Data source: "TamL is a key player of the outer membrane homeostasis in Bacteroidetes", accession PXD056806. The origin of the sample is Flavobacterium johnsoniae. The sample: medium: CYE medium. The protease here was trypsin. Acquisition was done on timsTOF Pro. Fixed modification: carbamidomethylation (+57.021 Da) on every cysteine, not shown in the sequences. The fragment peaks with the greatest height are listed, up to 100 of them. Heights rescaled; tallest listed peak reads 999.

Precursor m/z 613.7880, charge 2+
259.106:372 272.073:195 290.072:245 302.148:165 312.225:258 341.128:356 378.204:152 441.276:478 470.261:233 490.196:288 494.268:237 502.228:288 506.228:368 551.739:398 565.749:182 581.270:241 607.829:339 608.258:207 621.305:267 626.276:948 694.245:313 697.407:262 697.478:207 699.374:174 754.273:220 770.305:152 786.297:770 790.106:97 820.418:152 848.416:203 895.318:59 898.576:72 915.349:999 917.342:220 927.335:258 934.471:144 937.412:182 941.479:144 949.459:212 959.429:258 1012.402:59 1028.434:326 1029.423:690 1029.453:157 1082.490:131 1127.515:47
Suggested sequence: VVLECSFCGR (99%)
Modifications: only the fixed ones | Chemical formula: C51H83N15O16S2 | Error: +2.5 ppm | Intensity explained: 34% | Bonds covered: 5 of 9 | Protein's organism: Flavobacterium johnsoniae | Residues the ladder does not order: S6-R10
Interpreted peaks: 312.225 [b3], 441.276 [b4], 490.196 [int(LECS)], 608.258 [y5-H2O], 626.276 [y5], 786.297 [y6], 915.349 [y7], 1028.434 [y8], 1127.515 [y9]